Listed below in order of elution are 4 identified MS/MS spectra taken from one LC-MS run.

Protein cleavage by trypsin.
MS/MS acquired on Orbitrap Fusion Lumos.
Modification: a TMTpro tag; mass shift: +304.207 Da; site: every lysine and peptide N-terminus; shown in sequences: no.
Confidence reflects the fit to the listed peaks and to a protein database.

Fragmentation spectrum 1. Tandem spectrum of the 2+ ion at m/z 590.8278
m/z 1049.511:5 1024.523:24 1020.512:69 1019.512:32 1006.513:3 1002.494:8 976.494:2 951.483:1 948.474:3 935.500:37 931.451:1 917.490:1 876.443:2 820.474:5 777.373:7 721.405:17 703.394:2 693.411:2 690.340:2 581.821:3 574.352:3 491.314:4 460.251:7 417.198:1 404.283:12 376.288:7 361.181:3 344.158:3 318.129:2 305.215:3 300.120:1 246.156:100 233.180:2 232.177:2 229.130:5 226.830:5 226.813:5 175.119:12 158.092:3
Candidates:
1. VSTEVDAR	very high
Formula: C43[13C]7H86N12[15N]2O18 | Residues whose order the peaks leave open: T3-E4
Identified fragments: [(158.092, "y1-17"), (175.119, "y1"), (229.130, "y2-17"), (246.156, "y2"), (300.120, "STE-18 internal"), (305.215, "whole tag"), (318.129, "STE internal"), (344.158, "y3-17"), (361.181, "y3"), (376.288, "a1"), (404.283, "b1"), (417.198, "STEV internal"), (460.251, "y4"), (491.314, "b2"), (574.352, "b3-18"), (581.821, "prec-18^2"), (690.340, "y6"), (693.411, "a4"), (703.394, "b4-18"), (721.405, "b4"), (777.373, "y7"), (820.474, "b5"), (917.490, "b6-18"), (935.500, "b6")]

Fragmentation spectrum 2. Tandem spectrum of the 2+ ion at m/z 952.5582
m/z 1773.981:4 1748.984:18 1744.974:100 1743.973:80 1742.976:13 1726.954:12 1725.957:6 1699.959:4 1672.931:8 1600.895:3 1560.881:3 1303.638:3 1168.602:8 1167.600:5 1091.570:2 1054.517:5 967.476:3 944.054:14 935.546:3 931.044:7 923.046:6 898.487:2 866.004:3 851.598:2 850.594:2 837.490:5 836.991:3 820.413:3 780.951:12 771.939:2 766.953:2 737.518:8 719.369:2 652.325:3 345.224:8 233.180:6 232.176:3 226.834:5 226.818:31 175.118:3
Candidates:
1. KLSFTGSTEIGR	high
Formula: C72[13C]14H144N18[15N]4O25 | Residues whose order the peaks leave open: G6-E9
Identified fragments: [(175.118, "y1"), (345.224, "y3"), (719.369, "y7"), (737.518, "b1"), (771.939, "b9-17^2"), (820.413, "y8"), (836.991, "b10^2"), (837.490, "b10^2+i"), (850.594, "b2"), (851.598, "b2+i"), (944.054, "prec-17^2"), (967.476, "y9"), (1054.517, "y10"), (1167.600, "y11")]

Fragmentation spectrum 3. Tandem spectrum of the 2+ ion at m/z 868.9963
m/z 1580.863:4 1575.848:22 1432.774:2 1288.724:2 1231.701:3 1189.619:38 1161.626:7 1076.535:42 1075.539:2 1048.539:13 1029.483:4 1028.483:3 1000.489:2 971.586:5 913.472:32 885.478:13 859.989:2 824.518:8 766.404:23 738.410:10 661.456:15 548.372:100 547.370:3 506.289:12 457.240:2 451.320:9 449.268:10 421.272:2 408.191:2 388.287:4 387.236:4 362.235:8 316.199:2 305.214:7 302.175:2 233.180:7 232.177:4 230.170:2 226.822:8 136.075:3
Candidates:
1. GSGPYFYLPK	very high
Formula: C72[13C]14H127N13[15N]4O20 | Residues whose order the peaks leave open: P4-Y5
Identified fragments: [(136.075, "Y immonium"), (305.214, "whole tag"), (362.235, "b1"), (408.191, "PYF internal"), (421.272, "a2"), (449.268, "b2"), (451.320, "y1"), (506.289, "b3"), (548.372, "y2"), (661.456, "y3"), (738.410, "a5"), (766.404, "b5"), (824.518, "y4"), (859.989, "prec-18^2"), (885.478, "a6"), (913.472, "b6"), (971.586, "y5"), (1048.539, "a7"), (1076.535, "b7"), (1161.626, "a8"), (1189.619, "b8"), (1231.701, "y7"), (1288.724, "y8")]

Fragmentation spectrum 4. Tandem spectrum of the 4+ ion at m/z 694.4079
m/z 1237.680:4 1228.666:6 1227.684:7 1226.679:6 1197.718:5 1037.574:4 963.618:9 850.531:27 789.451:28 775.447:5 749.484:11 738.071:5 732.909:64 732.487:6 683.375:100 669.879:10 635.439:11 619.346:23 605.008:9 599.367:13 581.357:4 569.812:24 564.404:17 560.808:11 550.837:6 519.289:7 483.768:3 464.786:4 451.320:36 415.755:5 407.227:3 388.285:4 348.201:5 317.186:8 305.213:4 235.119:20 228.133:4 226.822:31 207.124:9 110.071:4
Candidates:
1. RGDYLGATVQVIPHITNAIK	very high
Formula: C113[13C]14H210N30[15N]4O34 | Residues whose order the peaks leave open: R1-D3, Y4-G6
Identified fragments: [(110.071, "H immonium"), (207.124, "PH-28 internal"), (228.133, "VQ internal"), (235.119, "PH internal"), (305.213, "whole tag"), (317.186, "b3^2"), (348.201, "IPH internal"), (451.320, "y1"), (483.768, "b6^2"), (519.289, "b7^2"), (550.837, "y7^2"), (560.808, "b8-18^2"), (564.404, "y2"), (569.812, "b8^2"), (599.367, "y8^2"), (619.346, "b9^2"), (635.439, "y3"), (683.375, "b10^2"), (732.909, "b11^2"), (749.484, "y4"), (789.451, "b12^2"), (850.531, "y5"), (963.618, "y6"), (1037.574, "b7"), (1197.718, "y8"), (1237.680, "b9")]